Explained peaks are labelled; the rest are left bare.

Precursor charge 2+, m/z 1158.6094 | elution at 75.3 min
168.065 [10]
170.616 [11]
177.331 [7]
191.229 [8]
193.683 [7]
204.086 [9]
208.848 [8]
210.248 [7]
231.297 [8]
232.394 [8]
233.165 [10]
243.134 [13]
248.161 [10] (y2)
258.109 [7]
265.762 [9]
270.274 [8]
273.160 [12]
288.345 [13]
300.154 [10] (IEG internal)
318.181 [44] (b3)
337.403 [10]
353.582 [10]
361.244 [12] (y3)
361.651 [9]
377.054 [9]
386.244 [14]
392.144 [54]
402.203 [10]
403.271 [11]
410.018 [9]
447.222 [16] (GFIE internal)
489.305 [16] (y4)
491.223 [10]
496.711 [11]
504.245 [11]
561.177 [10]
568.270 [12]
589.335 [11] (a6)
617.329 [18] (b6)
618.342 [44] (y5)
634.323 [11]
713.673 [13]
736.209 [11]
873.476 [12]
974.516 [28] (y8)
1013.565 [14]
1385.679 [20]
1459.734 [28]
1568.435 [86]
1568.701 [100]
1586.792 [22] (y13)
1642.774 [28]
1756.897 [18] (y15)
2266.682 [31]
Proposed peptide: IGFIEGIQENQINEIEQLTK
Est. probability: 90%
Modifications: none; Molecular formula: C102H166N26O35; Precursor mass error: +1.4 ppm; Explained intensity: 26%; Measured neutral mass: 2315.204 Da; Residues the ladder does not order: I1-F3, I4-E5, Q8-I12, N13-I15, T19-K20

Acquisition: Organism of origin: Schistosoma mansoni. Sample details: material: esophageal fragment; time: adult, 45 days after mouse infection. Proteins were subjected to digestion with trypsin.